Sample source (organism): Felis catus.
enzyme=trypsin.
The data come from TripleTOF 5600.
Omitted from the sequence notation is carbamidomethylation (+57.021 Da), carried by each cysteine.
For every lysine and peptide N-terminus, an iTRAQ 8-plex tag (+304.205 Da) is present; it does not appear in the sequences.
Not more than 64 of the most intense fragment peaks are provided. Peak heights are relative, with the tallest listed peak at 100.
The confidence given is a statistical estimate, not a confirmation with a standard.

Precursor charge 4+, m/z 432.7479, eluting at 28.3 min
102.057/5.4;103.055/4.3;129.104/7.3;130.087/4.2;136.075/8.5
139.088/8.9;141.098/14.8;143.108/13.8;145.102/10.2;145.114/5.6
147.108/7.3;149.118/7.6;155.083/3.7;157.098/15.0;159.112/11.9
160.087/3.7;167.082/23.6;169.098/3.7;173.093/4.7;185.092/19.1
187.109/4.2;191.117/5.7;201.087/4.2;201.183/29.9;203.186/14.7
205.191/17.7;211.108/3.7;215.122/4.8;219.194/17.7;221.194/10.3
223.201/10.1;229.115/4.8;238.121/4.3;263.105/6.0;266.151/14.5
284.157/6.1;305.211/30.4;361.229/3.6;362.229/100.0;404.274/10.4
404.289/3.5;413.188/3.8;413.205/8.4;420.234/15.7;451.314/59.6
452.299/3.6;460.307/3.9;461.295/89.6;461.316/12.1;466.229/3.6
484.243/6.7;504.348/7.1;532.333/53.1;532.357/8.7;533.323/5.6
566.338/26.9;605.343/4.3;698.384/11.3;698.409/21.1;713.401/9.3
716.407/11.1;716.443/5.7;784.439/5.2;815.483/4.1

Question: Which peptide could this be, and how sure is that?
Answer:
#1 GVAPSVEAFDK	99%

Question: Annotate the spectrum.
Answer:
| m/z | ion |
|---|---|
| 362.23 | b1 |
| 461.30 | b2 |
| 451.31 | y1 |
| 532.33 | b3 |
| 305.21 | cleaved tag |
| 566.34 | y2 |
| 698.41 | b5-H2O |
| 713.40 | y3 |
| 284.16 | internal-PSV |
| 784.44 | y4 |
| 229.12 | internal-VE |
| 815.48 | b6 |

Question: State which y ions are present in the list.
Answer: y1, y2, y3 and y4.

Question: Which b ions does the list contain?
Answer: b1, b2, b3 and b6.